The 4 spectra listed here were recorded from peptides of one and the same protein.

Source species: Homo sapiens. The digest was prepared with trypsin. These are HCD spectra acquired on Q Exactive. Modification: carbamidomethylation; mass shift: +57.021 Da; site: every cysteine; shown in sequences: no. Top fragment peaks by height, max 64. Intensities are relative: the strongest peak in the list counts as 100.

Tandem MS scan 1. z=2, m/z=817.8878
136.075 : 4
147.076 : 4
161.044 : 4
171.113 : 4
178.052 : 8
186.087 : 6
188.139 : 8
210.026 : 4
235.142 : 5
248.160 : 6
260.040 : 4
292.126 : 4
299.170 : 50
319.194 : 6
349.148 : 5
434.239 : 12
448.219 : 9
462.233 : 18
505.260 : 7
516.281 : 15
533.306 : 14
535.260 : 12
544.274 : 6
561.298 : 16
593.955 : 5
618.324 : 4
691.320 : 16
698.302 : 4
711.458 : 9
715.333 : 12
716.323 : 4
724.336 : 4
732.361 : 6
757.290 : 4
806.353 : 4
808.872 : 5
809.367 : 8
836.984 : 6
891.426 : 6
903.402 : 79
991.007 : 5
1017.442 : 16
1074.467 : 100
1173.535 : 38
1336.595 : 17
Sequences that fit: {"LGQYVGNPDGEGEATK": "99%"}
Matched peaks:
  136.075 immonium Y
  171.113 b2+
  186.087 int. GQ
  248.160 y2+
  292.126 int. QY
  299.170 b3+
  319.194 y3+
  349.148 int. GQY
  434.239 a4+
  448.219 int. GQYV
  462.233 b4+
  505.260 y5+
  533.306 a5+
  544.274 b5-NH3+
  561.298 b5+
  618.324 b6+
  691.320 y7+
  715.333 b7-NH3+
  732.361 b7+
  806.353 y8+
  808.872 p-H2O++
  809.367 p-NH3++
  903.402 y9+
  1017.442 y10+
  1074.467 y11+
  1173.535 y12+
  1336.595 y13+

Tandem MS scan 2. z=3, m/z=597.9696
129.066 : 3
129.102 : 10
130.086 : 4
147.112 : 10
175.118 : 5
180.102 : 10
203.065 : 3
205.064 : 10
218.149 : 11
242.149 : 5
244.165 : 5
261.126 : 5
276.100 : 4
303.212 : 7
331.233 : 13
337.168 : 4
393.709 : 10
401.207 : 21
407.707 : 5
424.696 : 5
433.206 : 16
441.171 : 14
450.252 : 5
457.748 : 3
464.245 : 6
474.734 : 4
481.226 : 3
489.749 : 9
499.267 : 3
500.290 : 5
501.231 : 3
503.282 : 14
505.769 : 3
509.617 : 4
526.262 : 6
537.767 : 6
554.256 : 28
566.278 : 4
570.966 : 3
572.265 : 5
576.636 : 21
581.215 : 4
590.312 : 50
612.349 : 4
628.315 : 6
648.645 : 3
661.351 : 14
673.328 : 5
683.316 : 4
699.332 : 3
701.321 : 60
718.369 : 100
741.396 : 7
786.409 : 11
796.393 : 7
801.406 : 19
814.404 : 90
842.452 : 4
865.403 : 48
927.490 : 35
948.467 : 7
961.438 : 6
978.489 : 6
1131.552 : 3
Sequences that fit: {"SDTHIFIIM[Oxidation]GASGDLAK": "99%"}
Matched peaks:
  129.066 int. GA
  129.102 y1-H2O+
  130.086 y1-NH3+
  147.112 y1+
  203.065 b2+
  205.064 int. M[Oxidation]G
  218.149 y2+
  261.126 int. IM[Oxidation]
  276.100 int. M[Oxidation]GA
  331.233 y3+
  401.207 y9-CH4SO++
  407.707 b7++
  424.696 y9-NH3++
  433.206 y9++
  441.171 b4+
  457.748 y10-CH4SO++
  464.245 b8++
  489.749 y10++
  499.267 int. THIF
  503.282 y5+
  526.262 a5+
  537.767 b9++
  554.256 b5+
  566.278 b10++
  576.636 p-CH4SO+++
  590.312 y6+
  661.351 y7+
  673.328 a6+
  683.316 b6-H2O+
  701.321 b6+
  718.369 y8+
  786.409 y15-H2O++
  796.393 b7-H2O+
  801.406 y9-CH4SO+
  814.404 b7+
  865.403 y9+
  927.490 b8+
  978.489 y10+
  1131.552 b10+

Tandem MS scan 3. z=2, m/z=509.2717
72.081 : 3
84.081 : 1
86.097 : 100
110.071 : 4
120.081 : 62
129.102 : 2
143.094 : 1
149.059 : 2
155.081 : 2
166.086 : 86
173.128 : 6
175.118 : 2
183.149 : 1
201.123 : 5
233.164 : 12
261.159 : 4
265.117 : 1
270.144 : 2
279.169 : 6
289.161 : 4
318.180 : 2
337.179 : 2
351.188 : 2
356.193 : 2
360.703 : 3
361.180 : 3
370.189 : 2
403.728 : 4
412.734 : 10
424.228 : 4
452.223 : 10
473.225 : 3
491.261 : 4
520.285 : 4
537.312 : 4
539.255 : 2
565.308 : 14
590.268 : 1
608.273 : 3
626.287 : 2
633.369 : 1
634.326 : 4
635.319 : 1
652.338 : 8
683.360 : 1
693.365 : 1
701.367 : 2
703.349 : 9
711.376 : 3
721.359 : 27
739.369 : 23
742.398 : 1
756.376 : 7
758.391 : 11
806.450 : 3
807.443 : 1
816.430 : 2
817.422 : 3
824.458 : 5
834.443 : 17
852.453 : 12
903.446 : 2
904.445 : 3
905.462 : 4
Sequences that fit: {"LSNHISSLF": "99%"}
Matched peaks:
  86.097 immonium L/I
  110.071 immonium H
  120.081 immonium F
  166.086 y1+
  173.128 a2+
  201.123 b2+
  261.159 y2-H2O+
  279.169 y2+
  361.180 b7-H2O++
  370.189 b7++
  424.228 a4+
  452.223 b4+
  537.312 a5+
  565.308 b5+
  634.326 b6-H2O+
  652.338 b6+
  711.376 a7+
  721.359 b7-H2O+
  739.369 b7+
  817.422 y7+
  824.458 a8+
  834.443 b8-H2O+
  852.453 b8+
  904.445 y8+

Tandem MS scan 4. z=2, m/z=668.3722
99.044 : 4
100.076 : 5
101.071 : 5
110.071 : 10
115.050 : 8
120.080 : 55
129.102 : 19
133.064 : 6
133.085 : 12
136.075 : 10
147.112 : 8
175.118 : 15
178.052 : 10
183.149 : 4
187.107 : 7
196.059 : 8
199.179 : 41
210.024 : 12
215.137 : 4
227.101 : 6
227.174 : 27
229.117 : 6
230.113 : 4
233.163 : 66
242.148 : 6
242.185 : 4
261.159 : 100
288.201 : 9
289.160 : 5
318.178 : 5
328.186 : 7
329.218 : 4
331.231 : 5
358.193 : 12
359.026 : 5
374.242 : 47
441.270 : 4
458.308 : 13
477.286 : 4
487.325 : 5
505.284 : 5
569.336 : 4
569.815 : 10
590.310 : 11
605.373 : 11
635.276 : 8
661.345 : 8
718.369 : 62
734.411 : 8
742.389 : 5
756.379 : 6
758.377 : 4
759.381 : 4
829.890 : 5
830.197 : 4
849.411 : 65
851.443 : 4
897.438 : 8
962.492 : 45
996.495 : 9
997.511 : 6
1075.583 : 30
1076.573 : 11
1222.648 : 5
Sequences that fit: {"IFIIMGASGDLAK": "99%"}
Matched peaks:
  120.080 immonium F
  129.102 y1-H2O+
  147.112 y1+
  199.179 int. II-CO
  227.174 int. II
  229.117 int. DL
  233.163 a2+
  261.159 b2+
  331.231 y3+
  374.242 b3+
  487.325 b4+
  505.284 int. FIIM
  590.310 y6+
  661.345 y7+
  718.369 y8+
  849.411 y9+
  962.492 y10+
  1075.583 y11+
  1222.648 y12+

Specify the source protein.
Glucose-6-phosphate 1-dehydrogenase (G6PD, P11413).

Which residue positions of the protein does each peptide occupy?
SDTHIFIIMGASGDLAK (29-45), IFIIMGASGDLAK (33-45), LSNHISSLF (183-191), LGQYVGNPDGEGEATK (305-320).

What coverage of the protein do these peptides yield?
Coverage by residue: 42 of 515 (8%).